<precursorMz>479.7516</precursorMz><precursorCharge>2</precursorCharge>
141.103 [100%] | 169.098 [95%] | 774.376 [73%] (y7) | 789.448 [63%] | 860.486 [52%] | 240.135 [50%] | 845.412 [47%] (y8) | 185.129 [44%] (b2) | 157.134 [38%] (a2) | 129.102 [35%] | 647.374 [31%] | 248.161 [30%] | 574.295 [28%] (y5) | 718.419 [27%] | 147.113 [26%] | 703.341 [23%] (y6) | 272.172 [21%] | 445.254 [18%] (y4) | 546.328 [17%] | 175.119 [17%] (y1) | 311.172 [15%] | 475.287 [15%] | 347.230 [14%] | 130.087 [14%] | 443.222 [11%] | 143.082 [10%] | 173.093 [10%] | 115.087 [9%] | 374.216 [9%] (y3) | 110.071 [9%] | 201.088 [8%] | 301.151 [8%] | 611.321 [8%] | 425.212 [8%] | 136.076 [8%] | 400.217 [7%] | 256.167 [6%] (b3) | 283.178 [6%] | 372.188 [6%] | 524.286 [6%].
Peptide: IAAEEAAQR (confident)
Chemical formula: C39H67N13O15
Calculated mass: 957.4880 Da
Mass error: +0.7 ppm
Cleavages seen: 7 of 8
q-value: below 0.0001

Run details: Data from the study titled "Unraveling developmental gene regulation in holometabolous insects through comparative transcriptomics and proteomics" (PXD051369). Taxon: Bombyx mori. Sample details: material: whole animal; time: pupa, day 3 post-pupation; stage: pupa. The digesting enzyme was trypsin. For these measurements the instrument was Orbitrap Exploris 480 and fragmentation was done by HCD.